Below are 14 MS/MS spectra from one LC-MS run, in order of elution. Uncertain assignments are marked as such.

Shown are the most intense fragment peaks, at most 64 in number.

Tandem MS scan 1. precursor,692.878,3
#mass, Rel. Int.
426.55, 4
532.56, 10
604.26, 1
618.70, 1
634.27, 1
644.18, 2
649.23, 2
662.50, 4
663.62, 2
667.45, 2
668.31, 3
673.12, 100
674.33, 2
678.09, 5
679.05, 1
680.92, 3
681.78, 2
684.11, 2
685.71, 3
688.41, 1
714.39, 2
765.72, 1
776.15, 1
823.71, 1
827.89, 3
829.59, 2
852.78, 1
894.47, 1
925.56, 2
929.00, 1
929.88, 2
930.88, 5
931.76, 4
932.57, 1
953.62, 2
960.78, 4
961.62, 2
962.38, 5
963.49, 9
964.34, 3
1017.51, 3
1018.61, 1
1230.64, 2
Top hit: none found

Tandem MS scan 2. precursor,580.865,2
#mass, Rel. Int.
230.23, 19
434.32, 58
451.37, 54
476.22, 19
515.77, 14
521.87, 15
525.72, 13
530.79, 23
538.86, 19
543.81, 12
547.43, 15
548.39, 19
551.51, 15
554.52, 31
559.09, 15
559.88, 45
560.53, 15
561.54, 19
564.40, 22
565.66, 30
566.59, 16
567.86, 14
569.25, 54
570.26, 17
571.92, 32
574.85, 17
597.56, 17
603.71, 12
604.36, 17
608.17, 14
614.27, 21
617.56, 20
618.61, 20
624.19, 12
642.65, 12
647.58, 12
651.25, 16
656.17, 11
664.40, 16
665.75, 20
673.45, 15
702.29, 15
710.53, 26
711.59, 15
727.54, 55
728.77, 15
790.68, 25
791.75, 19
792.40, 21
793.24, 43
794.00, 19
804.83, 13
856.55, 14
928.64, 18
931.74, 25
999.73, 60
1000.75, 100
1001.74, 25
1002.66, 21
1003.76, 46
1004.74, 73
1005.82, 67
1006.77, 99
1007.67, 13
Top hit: no peptide assigned

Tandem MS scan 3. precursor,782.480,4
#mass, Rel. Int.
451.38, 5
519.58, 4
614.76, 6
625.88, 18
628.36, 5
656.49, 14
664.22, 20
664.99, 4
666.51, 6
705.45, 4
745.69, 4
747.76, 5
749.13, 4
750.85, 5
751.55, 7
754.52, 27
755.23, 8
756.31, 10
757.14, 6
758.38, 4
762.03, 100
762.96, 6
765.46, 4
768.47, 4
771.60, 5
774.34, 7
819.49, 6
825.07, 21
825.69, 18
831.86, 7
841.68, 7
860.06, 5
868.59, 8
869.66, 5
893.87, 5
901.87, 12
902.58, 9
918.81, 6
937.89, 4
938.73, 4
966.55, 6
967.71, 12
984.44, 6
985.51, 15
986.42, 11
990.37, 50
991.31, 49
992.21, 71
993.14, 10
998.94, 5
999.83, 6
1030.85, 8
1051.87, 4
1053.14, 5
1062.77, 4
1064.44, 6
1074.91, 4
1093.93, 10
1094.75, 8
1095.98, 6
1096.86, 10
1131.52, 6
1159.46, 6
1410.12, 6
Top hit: no confident match

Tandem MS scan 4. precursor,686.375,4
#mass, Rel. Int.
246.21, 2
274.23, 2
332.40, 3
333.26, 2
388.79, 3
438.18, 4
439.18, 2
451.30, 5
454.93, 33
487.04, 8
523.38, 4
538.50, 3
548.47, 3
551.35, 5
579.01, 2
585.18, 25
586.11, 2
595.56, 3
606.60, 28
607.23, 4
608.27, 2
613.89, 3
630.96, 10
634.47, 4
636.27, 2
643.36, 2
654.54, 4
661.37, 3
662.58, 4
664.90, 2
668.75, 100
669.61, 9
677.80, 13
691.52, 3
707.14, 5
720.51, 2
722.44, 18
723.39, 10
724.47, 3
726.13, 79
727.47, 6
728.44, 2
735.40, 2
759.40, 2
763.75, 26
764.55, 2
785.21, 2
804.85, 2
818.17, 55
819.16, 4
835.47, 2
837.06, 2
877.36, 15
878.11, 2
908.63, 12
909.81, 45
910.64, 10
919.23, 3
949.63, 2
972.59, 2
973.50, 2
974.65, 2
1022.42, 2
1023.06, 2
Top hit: unknown

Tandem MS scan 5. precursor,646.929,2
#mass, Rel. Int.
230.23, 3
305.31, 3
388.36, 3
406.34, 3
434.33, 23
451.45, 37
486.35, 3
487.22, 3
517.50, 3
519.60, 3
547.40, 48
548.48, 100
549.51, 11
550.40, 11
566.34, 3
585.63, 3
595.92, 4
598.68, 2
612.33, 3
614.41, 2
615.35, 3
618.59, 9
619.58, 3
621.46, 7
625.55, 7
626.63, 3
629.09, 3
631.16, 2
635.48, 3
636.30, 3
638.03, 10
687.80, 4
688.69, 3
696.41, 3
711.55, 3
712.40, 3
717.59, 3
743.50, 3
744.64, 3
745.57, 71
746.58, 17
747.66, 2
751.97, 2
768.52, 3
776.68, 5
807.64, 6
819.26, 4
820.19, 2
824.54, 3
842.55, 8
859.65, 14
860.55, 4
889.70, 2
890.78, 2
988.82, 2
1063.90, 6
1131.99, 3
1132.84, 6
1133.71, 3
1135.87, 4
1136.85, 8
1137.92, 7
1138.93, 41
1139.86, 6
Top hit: no peptide assigned

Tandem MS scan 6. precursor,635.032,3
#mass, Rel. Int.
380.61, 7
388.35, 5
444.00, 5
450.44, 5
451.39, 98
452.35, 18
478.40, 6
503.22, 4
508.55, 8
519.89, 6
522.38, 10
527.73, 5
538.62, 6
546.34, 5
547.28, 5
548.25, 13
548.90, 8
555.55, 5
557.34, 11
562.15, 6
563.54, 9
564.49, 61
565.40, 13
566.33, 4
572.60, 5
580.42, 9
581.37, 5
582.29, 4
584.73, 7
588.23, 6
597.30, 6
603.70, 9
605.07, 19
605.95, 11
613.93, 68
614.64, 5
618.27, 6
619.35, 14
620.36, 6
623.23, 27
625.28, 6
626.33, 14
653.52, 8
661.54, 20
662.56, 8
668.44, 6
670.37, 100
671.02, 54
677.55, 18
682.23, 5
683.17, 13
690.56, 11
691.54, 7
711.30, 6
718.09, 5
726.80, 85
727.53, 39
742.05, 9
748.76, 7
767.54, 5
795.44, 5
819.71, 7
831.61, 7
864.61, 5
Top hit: [TMTpro]-EMSGSTSELLIK[TMTpro] - moderate
Matched peaks: 451.39 y1, 564.49 y2, 677.55 y3, 626.33 y9^2, 557.34 b8^2, 613.93 b9^2, 726.80 b11^2, 605.07 b9-H2O^2, 670.37 b10^2 or y10^2, 452.35 y1 13C

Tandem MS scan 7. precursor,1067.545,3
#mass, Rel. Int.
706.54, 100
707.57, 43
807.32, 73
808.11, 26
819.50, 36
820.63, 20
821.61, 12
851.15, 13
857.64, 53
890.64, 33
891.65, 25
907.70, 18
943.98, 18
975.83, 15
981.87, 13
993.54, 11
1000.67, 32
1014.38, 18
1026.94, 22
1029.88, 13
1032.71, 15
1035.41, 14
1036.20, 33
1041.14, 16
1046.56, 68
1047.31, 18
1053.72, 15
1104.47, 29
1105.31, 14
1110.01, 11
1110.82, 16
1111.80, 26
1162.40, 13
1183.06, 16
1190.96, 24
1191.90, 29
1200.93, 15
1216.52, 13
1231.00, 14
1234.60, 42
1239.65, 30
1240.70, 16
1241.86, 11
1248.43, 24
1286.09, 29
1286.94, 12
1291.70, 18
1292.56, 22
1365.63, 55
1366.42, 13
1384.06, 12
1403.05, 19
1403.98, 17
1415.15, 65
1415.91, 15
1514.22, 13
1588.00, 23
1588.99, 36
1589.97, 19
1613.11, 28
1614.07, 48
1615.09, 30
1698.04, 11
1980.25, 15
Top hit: none found

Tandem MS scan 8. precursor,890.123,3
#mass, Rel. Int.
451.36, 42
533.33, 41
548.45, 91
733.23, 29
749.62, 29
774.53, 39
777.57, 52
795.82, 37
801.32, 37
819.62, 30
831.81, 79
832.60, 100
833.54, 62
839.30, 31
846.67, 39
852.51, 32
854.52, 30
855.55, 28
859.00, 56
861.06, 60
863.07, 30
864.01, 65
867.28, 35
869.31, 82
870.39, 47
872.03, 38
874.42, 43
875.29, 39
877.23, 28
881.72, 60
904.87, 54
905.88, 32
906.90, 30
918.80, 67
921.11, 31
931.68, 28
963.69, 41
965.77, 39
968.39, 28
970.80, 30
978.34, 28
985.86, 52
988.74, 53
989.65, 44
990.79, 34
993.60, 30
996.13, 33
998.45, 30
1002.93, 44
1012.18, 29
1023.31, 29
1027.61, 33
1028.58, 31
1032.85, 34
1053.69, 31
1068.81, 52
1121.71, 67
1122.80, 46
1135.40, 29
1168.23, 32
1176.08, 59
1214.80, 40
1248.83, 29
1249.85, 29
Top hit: [TMTpro]-VASEQSSQPTC[Carbamidomethyl]TVGVWIDVGSR isolated at M+1 - moderate
Matched peaks: 533.33 y5, 832.60 y7, 931.68 y8, 988.74 y9, 881.72 y16^2, 1053.69 y19^2, 819.62 b5, 993.60 b7, 1121.71 b8, 869.31 b14^2, 918.80 b15^2, 833.54 y7 13C, 1122.80 b8 13C

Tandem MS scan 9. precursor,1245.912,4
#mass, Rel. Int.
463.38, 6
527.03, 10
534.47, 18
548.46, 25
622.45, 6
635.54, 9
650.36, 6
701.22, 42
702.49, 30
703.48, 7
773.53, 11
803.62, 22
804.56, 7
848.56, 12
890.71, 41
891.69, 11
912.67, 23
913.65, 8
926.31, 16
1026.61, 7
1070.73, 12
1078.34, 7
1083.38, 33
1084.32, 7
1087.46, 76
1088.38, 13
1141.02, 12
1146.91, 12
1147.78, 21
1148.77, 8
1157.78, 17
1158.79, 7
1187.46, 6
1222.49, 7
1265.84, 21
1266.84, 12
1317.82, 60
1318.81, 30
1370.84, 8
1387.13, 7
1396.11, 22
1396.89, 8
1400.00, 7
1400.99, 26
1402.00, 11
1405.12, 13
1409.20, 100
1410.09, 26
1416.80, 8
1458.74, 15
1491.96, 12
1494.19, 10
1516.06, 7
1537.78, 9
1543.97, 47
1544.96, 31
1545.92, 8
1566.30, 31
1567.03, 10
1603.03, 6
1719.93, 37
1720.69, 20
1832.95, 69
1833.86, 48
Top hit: unidentified

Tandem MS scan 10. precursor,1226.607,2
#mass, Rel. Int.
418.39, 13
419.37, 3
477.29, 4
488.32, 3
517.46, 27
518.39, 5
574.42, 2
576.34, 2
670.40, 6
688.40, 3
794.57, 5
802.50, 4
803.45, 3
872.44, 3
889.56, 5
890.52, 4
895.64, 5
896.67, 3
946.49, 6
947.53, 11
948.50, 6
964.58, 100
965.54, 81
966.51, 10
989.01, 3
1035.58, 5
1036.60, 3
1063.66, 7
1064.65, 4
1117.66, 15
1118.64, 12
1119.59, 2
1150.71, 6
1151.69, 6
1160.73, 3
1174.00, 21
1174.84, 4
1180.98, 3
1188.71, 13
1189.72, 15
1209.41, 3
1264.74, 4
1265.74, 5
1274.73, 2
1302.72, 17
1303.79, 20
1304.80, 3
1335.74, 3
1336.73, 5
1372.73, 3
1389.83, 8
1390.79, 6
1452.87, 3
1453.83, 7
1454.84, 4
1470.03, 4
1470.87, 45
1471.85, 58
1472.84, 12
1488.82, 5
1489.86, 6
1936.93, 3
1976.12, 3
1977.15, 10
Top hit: no peptide assigned

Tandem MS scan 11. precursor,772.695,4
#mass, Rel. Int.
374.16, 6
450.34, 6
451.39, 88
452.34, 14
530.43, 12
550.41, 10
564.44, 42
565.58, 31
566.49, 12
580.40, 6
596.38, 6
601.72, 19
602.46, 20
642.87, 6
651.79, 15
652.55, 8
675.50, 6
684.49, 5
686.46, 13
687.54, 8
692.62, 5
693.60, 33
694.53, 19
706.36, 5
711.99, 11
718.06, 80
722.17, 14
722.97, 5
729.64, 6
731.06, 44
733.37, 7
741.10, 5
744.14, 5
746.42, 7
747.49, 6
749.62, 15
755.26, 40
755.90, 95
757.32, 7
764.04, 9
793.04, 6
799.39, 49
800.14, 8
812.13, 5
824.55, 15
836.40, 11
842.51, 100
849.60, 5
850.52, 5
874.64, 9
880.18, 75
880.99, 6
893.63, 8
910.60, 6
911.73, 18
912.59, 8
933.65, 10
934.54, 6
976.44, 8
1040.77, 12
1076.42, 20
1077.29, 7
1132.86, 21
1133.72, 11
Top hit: [TMTpro]-LEAELQAAATSK[TMTpro]EEALMELK[TMTpro] - very strong
PTMs: a TMTpro tag on the N-terminus, a TMTpro tag on K12 and a TMTpro tag on K20
Matched intensity: 28%
Protein: Coiled-coil domain-containing protein 88B (CCDC88B, A6NC98)
Matched peaks: 451.39 y1, 564.44 y2, 693.60 y3, 824.55 y4, 893.63 y10^2, 651.79 b10^2, 911.73 b12^2, 976.44 b13^2, 1040.77 b14^2, 1076.42 b15^2, 1132.86 b16^2, 675.50 y3-H2O, 686.46 b11-H2O^2, 452.34 y1 13C, 694.53 y3 13C

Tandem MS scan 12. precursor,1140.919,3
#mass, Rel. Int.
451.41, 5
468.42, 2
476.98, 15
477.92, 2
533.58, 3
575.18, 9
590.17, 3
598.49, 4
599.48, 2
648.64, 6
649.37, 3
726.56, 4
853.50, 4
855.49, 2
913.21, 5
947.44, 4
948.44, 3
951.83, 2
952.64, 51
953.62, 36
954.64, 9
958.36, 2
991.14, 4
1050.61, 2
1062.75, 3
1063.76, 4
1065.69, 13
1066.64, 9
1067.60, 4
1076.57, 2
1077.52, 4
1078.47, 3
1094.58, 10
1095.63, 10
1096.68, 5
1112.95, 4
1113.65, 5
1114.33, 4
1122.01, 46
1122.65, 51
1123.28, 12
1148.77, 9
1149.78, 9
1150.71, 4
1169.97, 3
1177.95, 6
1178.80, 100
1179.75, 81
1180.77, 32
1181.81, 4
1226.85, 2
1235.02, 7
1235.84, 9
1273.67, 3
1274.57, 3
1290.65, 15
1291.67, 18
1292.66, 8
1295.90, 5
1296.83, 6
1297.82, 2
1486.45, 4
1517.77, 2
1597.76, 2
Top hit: unassigned

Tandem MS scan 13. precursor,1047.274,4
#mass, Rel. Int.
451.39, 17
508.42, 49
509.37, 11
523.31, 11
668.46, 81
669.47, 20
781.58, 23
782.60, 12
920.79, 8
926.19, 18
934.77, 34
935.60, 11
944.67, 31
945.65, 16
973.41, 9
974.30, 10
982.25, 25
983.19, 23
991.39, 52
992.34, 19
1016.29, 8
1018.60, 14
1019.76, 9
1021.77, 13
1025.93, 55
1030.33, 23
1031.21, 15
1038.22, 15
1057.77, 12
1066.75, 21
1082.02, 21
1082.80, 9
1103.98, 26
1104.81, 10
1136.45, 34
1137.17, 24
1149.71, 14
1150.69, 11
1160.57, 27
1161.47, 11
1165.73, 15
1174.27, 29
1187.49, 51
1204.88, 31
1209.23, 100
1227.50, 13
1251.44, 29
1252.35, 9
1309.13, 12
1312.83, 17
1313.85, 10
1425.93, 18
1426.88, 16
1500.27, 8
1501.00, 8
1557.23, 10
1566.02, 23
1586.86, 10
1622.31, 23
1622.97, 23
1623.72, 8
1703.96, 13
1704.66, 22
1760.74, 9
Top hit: unidentified

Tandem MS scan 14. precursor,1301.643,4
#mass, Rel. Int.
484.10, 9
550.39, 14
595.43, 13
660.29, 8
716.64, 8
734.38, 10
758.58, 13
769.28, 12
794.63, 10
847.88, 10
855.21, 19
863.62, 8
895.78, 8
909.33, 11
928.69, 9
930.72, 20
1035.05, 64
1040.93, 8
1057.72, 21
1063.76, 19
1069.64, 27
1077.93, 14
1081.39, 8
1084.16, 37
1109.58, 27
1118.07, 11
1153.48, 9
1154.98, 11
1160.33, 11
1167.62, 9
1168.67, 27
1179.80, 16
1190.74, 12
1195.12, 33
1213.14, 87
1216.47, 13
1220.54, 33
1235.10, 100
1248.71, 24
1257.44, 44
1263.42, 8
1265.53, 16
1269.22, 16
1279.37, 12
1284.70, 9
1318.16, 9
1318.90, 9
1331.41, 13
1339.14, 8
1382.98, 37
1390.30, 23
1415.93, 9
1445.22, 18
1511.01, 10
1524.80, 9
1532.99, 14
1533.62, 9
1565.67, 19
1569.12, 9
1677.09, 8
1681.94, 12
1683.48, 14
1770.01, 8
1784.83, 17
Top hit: no reliable match

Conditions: Species: Homo sapiens. Enzymatic digestion was performed using trypsin. For these spectra the fragmentation method was CID. Fragment masses are of low resolution, good to about 0.5 m/z.